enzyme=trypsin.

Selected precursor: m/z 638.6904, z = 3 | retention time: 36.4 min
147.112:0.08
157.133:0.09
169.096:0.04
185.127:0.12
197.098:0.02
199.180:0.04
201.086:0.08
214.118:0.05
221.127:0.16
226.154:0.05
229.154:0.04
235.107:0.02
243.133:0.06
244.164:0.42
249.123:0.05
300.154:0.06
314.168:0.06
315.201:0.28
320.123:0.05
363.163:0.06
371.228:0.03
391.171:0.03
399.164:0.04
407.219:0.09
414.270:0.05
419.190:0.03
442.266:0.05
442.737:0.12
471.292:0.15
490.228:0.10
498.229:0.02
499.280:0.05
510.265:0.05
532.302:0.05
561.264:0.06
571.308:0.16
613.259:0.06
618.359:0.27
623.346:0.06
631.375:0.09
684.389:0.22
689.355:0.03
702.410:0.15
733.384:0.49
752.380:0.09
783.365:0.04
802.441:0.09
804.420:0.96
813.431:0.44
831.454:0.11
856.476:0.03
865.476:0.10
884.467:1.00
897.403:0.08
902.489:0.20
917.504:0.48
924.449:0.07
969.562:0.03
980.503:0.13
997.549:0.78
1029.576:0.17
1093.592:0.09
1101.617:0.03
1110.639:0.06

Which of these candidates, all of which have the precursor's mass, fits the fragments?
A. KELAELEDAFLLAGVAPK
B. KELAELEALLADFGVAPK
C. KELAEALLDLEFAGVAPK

Answer: B
Matched b and y ions: 13 for A, 21 for B and 9 for C.

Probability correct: 99%
Peaks accounted for:
- y1, 147.112
- y2, 244.164
- y3, 315.201
- y4, 414.270
- y5, 471.292
- y6, 618.359
- y7, 733.384
- y8, 804.420
- y9, 917.504
- y11, 1101.617
- b3, 371.228
- b4, 442.266
- b5, 571.308
- b6, 684.389
- b7, 813.431
- b7²⁺, 407.219
- b8, 884.467
- b8²⁺, 442.737
- b9, 997.549
- b9²⁺, 499.280
- b10, 1110.639
- y2-H2O, 226.154
- a8, 856.476
- a9, 969.562
- internal LA-CO, 157.133
- internal AP, 169.096
- internal LA, 185.127
- internal AE, 201.086
- internal EL, 243.133
- internal LAD, 300.154
- internal ELA, 314.168
- internal DFG, 320.123
- internal DFGV, 419.190